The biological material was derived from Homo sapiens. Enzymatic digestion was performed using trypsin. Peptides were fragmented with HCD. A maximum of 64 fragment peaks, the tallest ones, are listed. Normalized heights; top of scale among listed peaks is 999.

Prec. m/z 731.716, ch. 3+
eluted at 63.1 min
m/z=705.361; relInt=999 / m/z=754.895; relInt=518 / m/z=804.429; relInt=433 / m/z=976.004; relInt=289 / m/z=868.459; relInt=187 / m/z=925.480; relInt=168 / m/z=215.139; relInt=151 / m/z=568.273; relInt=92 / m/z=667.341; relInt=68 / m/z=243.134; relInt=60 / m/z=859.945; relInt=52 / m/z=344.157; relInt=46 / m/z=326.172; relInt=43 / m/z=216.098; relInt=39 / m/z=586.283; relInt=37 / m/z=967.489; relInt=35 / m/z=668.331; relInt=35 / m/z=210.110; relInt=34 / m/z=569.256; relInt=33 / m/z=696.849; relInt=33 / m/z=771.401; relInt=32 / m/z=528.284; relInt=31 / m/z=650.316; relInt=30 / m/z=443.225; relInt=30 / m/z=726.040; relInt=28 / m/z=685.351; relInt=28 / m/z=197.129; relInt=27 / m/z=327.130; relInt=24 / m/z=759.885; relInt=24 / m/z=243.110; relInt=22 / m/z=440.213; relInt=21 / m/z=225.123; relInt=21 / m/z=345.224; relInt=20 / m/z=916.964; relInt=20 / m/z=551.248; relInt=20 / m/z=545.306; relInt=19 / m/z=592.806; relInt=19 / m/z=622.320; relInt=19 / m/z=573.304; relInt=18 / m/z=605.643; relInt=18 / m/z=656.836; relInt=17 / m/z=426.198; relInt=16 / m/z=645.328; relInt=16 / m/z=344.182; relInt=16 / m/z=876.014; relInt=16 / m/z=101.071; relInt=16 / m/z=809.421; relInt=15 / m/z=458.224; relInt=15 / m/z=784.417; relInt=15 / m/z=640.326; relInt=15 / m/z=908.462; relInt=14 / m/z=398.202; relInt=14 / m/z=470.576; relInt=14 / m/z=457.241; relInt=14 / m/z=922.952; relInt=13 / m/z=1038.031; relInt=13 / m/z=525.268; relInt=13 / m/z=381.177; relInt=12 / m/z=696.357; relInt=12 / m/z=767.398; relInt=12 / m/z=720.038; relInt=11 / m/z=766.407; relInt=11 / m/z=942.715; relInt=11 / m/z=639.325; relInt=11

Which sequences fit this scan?
  EITNQVVPQERQPEAELGR [0.99]

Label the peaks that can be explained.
{"Q immonium": 101.071, "internal VP": 197.129, "a2": 215.139, "internal TN": 216.098, "b2-H2O": 225.123, "internal NQ": 243.110, "b2": 243.134, "b3-H2O": 326.172, "internal TNQ": 344.157, "b3": 344.182, "y3": 345.224, "internal QPEA": 426.198, "b4-H2O": 440.213, "internal TNQV": 443.225, "y4-NH3": 457.241, "b4": 458.224, "y9++": 528.284, "y5": 545.306, "b5-H2O": 568.273, "b5-NH3": 569.256, "b5": 586.283, "y10++": 592.806, "b11-NH3++": 639.325, "y11++": 656.836, "b6-H2O": 667.341, "b6-NH3": 668.331, "b6": 685.351, "y12-H2O++": 696.357, "y12-NH3++": 696.849, "y12++": 705.361, "precursor-NH3+++": 726.040, "y13++": 754.895, "b7-H2O": 766.407, "b7-NH3": 767.398, "y7": 771.401, "b7": 784.417, "y14++": 804.429, "y15-NH3++": 859.945, "y15++": 868.459, "y16-NH3++": 916.964, "y16++": 925.480, "y17-NH3++": 967.489, "y17++": 976.004}

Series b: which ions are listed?
b2, b3, b4, b5, b6 and b7.

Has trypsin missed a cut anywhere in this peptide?
1 (after R11).